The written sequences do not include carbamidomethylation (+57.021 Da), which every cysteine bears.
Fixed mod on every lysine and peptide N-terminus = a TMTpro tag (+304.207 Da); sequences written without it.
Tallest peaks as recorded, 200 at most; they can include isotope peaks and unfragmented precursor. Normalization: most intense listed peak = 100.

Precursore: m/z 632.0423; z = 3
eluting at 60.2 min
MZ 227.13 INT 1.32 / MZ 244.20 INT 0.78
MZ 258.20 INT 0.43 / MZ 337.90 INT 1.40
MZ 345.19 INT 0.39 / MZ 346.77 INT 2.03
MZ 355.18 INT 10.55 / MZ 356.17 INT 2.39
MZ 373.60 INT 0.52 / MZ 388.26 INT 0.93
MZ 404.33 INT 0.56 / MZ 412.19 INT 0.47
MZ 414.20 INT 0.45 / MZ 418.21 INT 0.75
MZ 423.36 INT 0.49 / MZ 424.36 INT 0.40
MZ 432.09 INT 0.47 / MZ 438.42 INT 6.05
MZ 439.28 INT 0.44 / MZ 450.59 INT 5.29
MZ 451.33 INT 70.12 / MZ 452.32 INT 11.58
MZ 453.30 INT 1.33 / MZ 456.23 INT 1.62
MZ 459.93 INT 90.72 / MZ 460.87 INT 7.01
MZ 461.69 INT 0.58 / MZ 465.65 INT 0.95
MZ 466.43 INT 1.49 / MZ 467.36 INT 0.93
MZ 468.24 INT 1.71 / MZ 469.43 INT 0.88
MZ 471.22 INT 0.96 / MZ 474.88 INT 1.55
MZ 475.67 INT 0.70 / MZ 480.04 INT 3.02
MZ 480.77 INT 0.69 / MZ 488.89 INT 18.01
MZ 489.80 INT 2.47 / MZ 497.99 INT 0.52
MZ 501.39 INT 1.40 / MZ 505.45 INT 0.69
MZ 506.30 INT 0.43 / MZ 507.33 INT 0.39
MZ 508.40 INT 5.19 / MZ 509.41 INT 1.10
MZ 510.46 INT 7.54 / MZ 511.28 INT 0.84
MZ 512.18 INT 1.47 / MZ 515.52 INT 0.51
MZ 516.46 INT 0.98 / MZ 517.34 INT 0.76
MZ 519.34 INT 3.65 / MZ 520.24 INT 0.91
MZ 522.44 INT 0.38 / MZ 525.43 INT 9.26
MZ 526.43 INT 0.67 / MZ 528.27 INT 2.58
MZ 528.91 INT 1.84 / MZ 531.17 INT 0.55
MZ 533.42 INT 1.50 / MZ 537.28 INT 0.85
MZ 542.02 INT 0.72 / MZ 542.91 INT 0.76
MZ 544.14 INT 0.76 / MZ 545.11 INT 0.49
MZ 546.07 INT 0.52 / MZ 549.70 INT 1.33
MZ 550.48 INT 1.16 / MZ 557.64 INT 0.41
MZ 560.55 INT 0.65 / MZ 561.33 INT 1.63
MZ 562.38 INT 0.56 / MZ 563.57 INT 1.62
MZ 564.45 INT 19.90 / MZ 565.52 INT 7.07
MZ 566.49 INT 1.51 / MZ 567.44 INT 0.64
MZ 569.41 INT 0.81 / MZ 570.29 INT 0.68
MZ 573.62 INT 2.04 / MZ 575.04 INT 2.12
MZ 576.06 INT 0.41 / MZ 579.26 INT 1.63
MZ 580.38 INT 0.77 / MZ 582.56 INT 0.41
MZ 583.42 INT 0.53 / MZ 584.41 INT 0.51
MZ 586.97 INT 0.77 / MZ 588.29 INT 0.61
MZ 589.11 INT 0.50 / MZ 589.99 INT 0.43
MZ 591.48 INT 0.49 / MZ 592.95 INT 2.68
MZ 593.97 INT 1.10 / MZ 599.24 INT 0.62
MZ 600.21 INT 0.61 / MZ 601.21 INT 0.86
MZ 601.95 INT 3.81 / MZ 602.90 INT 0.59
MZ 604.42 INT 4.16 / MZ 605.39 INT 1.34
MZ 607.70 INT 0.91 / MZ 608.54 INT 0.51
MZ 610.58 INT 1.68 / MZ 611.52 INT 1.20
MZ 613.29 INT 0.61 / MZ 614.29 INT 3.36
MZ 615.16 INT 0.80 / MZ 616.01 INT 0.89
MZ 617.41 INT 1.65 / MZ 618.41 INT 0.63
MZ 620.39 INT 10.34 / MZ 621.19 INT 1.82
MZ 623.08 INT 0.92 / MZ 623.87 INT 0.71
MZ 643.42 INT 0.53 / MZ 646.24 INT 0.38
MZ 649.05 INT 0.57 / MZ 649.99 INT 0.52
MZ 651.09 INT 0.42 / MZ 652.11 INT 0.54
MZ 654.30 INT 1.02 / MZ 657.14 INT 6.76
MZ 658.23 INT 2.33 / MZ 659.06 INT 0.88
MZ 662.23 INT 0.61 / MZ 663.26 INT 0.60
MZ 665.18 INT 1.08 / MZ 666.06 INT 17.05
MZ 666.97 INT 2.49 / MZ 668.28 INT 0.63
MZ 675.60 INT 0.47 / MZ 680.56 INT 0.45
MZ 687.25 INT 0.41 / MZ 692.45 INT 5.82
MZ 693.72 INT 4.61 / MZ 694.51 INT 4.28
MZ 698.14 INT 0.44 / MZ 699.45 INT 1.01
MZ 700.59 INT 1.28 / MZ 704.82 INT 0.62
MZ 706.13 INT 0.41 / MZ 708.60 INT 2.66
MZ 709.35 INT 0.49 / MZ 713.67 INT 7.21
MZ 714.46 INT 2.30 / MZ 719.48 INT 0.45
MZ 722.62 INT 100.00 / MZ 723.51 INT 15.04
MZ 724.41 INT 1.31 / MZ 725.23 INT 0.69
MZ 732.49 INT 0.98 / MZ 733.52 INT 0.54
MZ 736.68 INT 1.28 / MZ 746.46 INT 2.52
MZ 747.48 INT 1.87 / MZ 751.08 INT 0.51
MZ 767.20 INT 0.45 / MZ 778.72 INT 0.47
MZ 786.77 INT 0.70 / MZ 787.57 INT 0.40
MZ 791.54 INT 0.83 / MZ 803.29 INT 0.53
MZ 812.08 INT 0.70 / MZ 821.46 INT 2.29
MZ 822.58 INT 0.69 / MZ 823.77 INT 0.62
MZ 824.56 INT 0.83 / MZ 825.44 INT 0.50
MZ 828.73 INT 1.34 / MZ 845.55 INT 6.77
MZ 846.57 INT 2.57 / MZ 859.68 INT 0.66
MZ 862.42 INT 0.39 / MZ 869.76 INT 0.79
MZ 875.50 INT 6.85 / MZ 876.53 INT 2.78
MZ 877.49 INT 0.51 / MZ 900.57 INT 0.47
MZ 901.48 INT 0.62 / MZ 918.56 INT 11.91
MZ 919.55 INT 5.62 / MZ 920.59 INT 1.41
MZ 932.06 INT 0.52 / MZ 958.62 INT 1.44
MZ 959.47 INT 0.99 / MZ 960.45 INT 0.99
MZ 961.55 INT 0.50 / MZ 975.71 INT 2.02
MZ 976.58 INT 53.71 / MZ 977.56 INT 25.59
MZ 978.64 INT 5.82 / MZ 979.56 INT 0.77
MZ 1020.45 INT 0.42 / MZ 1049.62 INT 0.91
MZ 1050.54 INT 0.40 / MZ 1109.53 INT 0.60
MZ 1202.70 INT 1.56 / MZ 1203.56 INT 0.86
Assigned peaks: y1 = 451.33 | y2 = 564.45 | y3 = 692.45 | y3^2 = 346.77 | y4 = 821.46 | y5 = 918.56 | y5^2 = 459.93 | y6^2 = 510.46 | y7^2 = 575.04 | b2 = 519.34 | b4 = 746.46 | b5 = 875.50 | b5^2 = 438.42 | b6 = 976.58 | b6^2 = 488.89 | b8^2 = 601.95 | b9^2 = 666.06 | b10^2 = 722.62 | b7-H2O^2 = 528.27 | b8-H2O^2 = 592.95 | a3 = 604.42 | y1 M+1 = 452.32 | b2 M+1 = 520.24 | y2 M+1 = 565.52 | y4 M+1 = 822.58 | b5 M+1 = 876.53 | y5 M+1 = 919.55 | b6 M+1 = 977.56
Best match: TLLNETPEQIK
Confidence: 0.99
Formula: C72[13C]14H146N16[15N]4O26 | Intensity explained: 66% | Measured neutral mass: 1893.105 Da

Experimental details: Sample: Homo sapiens. The study tested whether extending the post-mortem interval from 12 to 18 hours changes transcript and protein abundance in human donor retinas. Paired eyes from 7 donors were used: the right eye retina was preserved at 12 hours and the left eye at 18 hours. Proteins were measured by TMTpro 16-plex quantitative proteomics, with all samples in one multiplex split into high-pH fractions. Digestion of the proteins employed trypsin. Fragmentation: CID; instrument: Orbitrap Eclipse. Fragment tolerance: 0.5 m/z.